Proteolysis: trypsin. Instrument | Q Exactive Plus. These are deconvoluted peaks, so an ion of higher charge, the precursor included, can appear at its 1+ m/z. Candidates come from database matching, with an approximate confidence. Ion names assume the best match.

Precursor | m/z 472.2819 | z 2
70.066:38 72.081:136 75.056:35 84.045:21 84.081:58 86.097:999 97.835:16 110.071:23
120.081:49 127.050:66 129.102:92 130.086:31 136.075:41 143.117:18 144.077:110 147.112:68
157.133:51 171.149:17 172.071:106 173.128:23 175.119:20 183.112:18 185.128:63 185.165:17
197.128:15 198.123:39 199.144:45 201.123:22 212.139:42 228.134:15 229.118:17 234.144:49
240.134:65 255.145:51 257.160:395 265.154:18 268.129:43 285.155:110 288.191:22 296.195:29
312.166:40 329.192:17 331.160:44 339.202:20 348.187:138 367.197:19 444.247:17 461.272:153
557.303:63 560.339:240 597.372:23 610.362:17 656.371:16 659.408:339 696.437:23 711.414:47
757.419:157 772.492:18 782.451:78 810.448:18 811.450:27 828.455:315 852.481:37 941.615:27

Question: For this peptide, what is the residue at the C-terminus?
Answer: Lysine, K.

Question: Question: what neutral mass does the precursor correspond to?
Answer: The calculation (m/z − 1.00728) × 2 returns 942.549 Da.

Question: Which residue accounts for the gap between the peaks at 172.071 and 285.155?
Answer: A residue mass of 113.084, that of leucine or isoleucine (L/I), matches the observed gap of 113.084.

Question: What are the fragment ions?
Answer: 147.112: y1, 234.144: y2, 348.187: y3, 461.272: y4, 560.339: y5, 659.408: y6, 772.492: y7, 172.071: b1, 285.155: b2, 129.102: y1-H2O, 130.086: y1-NH3, 331.160: y3-NH3, 444.247: y4-NH3, 268.129: b2-NH3, 367.197: b3-NH3, 144.077: a1, 257.160: a2, 171.149: VV-CO internal, 199.144: VV internal, 228.134: IN internal, 72.081: imm. V, 84.081: imm. K-NH3, 86.097: imm. L/I

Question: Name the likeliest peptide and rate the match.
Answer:
1. [Carbamidomethyl]-NLVVINSK (fairly high)

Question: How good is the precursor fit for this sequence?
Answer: That is an error of -0.6 ppm, since the calculated m/z is 472.2822.

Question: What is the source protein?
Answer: Pyrrolo-quinoline quinone repeat domain-containing protein (BKM63_02565, A0A1J7CTZ3), residues 240 to 247 (other genes whose proteins hold it: 1).

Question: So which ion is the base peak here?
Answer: The peak at m/z 86.097 comes from imm. L/I, that is, the immonium ion of leucine or isoleucine.